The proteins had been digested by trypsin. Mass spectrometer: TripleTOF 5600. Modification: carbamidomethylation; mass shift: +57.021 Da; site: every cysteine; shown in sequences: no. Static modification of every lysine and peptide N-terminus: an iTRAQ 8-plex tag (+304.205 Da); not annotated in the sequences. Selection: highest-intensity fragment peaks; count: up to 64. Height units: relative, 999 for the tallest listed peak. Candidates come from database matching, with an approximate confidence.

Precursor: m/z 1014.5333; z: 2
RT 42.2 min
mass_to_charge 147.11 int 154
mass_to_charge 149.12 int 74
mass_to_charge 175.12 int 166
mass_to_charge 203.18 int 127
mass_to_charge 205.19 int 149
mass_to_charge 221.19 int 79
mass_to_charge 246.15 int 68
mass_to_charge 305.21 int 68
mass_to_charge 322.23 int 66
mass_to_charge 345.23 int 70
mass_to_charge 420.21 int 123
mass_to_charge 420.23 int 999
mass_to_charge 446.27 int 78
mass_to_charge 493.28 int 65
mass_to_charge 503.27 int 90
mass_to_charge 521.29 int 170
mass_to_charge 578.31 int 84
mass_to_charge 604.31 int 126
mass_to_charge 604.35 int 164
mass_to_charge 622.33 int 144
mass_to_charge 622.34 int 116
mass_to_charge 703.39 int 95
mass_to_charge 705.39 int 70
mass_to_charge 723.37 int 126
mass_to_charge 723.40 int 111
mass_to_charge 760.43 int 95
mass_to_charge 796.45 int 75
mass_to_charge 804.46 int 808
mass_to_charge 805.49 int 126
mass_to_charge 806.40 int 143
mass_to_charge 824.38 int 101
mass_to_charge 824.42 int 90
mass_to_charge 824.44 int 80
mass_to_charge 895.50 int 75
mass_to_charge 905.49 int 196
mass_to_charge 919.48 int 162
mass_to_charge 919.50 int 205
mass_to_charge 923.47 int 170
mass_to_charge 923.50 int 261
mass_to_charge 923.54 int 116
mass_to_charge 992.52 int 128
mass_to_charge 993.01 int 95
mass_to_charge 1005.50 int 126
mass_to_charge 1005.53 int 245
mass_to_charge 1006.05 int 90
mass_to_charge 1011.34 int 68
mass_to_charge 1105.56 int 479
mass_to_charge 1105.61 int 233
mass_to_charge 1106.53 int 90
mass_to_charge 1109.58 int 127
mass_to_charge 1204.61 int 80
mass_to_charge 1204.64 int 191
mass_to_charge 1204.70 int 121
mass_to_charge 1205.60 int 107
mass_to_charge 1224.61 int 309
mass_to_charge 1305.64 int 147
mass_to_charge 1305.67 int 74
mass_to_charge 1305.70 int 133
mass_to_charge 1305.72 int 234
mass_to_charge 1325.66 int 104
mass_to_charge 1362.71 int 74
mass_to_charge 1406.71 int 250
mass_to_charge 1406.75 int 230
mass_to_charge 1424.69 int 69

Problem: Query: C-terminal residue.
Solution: R, arginine.

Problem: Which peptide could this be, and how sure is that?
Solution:
1. DTTTTVWDTVSATVAR	0.99

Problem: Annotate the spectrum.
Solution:
420.23: b1
804.46: y8
1105.56: y10
1224.61: b8
923.50: b6
1406.71: y13
1005.53: parent-H2O(2+)
905.49: b6-H2O
1204.64: y11
521.29: b2
175.12: y1
604.35: y6
919.48: y9
1109.58: b7
604.31: b3-H2O
723.37: b4
622.34: b3
1325.66: b9
503.27: b2-H2O
824.44: b5
446.27: y4
895.50: a6
1305.67: y12
345.23: y3
1424.69: b10
246.15: y2

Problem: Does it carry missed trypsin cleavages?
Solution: No missed cleavages.

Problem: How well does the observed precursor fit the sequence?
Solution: Calculated m/z: 1014.5312; error: +2.1 ppm.

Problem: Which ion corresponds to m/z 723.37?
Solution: The annotation at m/z 723.37 is b4, which stands for the first 4 residues (DTTT), charge 1+.

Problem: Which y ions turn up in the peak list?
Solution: y1, y2, y3, y4, y6, y8, y9, y10, y11, y12 and y13.